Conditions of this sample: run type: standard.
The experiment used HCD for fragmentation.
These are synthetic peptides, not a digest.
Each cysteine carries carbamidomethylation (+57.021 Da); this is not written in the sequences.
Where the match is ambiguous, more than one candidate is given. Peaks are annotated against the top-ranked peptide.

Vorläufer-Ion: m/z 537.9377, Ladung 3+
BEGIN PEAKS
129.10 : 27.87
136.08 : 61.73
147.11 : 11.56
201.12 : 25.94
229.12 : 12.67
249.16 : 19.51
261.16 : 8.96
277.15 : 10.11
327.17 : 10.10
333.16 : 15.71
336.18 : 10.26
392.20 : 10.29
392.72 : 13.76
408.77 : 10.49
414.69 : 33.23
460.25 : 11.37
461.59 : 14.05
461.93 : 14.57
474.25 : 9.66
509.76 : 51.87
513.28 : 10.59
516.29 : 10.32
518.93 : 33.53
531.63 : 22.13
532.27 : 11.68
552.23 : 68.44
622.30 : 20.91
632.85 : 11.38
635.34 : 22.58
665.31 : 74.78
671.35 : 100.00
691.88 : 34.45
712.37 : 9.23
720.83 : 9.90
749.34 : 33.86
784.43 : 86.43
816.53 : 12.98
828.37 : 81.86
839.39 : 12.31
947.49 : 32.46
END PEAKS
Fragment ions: 147.11: y1 +K, 261.16: y2 +N, 392.20: y3 +M, 552.23: y4 +C, 665.31: y5 +I, 333.16: y5^2, 828.37: y6 +Y, 414.69: y6^2, 513.28: b5, 671.35: b7 +TG, 336.18: b7^2, 784.43: b8 +L, 392.72: b8^2, 947.49: b9 +Y, 474.25: b9^2, 129.10: y1-H2O, 327.17: b7-H2O^2, 249.16: internal-LY-CO, 277.15: internal-LY, 136.08: immonium Y
Likeliest peptide: VRGAETGLYICMNK (secure, 99%)
Precursor error: +0.2 ppm | Matched intensity: 64% | Cleavages seen: 8 of 13 | Order taken from the database: V1-E5, T6-G7